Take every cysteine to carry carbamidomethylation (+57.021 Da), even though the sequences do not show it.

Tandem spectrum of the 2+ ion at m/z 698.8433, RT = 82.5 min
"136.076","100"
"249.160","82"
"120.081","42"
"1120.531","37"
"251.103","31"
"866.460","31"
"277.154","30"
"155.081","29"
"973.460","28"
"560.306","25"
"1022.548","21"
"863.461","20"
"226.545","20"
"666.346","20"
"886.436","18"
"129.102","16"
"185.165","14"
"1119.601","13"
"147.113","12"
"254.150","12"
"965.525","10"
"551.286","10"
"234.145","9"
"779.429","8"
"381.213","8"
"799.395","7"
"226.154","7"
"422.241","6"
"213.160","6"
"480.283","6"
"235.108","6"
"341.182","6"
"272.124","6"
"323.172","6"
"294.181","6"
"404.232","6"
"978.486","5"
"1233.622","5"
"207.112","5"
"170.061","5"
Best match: YLFSSTFEQFK
Reliability: high
Mods: none
Elemental formula: C68H93N13O19
Calculated mass: 1395.6711 Da
Precursor error: +0.7 ppm
Intensity explained: 57%
Cleavages seen: 9 of 10
Source protein: Uncharacterized protein (Ferpe_1999, H9UEV4)
Measured neutral mass: 1395.672 Da
Order not fixed by the main ion series: T6-F7
Fragment ions: 120.081 [imm F], 129.102 [y1-H2O+], 136.076 [imm Y], 147.113 [y1+], 207.112 [int. FS-CO], 235.108 [int. FS], 249.160 [a2+], 277.154 [b2+], 294.181 [y2+], 404.232 [y3-H2O+], 422.241 [y3+], 551.286 [y4+], 799.395 [y6+], 886.436 [y7+], 973.460 [y8+], 1120.531 [y9+], 1233.622 [y10+]

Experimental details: The biological material was derived from Fervidobacterium pennivorans DSM 9078. Experimental condition: strain: DSM 9078; genome: CP003260. Enzymatic digestion was performed using trypsin. For these measurements the instrument was Orbitrap Exploris 480.